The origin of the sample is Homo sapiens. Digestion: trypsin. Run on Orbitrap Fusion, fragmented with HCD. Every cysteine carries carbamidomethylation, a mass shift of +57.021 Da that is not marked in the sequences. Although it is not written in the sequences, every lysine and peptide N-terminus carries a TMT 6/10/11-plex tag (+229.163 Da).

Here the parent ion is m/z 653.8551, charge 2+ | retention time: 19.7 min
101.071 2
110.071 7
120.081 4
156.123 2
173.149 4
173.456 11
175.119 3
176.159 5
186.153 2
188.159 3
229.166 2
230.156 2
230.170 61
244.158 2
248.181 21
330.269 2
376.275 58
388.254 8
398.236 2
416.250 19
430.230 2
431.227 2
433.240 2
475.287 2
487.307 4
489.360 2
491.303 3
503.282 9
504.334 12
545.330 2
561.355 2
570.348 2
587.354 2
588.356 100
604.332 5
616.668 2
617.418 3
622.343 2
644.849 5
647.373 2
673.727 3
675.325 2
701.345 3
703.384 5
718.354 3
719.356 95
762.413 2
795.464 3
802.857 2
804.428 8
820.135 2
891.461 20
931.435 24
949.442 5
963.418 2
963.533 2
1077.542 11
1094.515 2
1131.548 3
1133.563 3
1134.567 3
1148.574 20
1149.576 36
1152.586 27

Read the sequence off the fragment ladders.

The precursor m/z of 653.8551 at charge 2+ translates to a neutral mass of 1305.696 Da.

y ladder from the C-terminus, baseline water + proton = 19.018:
y1 376.275: +357.257 = K(+229.16)
y2 491.303: +115.028 = D
y3 588.356: +97.053 = P
y4 703.384: +115.028 = D
y5 804.428: +101.044 = T
y6 891.461: +87.033 = S
From the last y ion to the whole peptide (MH+): 415.24 = W with the terminal +229.16

Here is the b series, read from the N-terminus and starting from a proton (1.007):
b1 416.250: +415.243 = W with the terminal +229.16
b2 503.282: +87.032 = S
b3 604.332: +101.050 = T
b4 719.356: +115.024 = D
b6 931.435: +212.079 = a gap that could be D + P
Last b -> MH+ - H2O (whole peptide): 357.26 = K(+229.16)

Assigned peptide WSTDPDK, theoretical mass 1305.697 Da.

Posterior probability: 0.99
Ion assignments:
ion	m/z
cleaved tag	230.17
y1+	376.28
a1+	388.25
b1+	416.25
a2+	475.29
y2+	491.30
b2+	503.28
y3-H2O+	570.35
y3+	588.36
b3+	604.33
precursor-H2O++	644.85
b4-H2O+	701.35
y4+	703.38
b4+	719.36
y5+	804.43
y6+	891.46
b6+	931.44